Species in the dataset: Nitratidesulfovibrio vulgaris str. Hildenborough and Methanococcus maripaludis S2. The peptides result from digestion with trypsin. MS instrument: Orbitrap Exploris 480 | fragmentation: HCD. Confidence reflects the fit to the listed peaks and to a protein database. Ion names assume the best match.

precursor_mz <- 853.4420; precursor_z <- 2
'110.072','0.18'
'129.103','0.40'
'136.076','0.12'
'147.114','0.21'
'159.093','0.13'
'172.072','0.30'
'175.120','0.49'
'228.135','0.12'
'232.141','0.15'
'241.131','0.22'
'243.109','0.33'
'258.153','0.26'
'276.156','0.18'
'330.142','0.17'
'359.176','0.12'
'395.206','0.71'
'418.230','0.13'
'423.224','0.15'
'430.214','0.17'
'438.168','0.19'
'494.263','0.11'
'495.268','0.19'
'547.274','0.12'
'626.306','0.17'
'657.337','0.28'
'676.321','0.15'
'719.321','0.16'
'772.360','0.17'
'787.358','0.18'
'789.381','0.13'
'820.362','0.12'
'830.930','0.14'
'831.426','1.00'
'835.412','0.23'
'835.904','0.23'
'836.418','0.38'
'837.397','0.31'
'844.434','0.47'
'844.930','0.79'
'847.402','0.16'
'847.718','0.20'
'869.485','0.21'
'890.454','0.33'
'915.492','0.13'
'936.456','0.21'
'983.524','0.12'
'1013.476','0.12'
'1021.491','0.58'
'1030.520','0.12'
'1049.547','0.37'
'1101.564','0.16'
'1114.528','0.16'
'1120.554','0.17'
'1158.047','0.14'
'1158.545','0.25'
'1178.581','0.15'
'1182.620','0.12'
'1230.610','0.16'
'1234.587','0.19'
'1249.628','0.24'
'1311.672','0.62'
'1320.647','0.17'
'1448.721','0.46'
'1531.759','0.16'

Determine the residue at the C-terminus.
R (arginine).

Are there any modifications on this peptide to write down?
Modifications to report: none.

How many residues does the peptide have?
Its length is 16 residues.

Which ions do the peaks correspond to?
ion	m/z
y1	175.120
y3	395.206
y7	837.397
y8	936.456
y9	1049.547
y10	1178.581
y11	1249.628
y12	1320.647
y14	1448.721
b2	258.153
b7	657.337
b9	869.485
b10	983.524
b12	1182.620
b13	1311.672
b15	1531.759
y7-NH3	820.362
b2-NH3	241.131
b14-NH3++	676.321
precursor-H2O++	844.434
precursor-NH3++	844.930
NQ internal	243.109
immonium Y	136.076

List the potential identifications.
TRGAAAELVNQAEGYR
Reliability: 99%

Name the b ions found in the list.
b2, b7, b9, b10, b12, b13 and b15.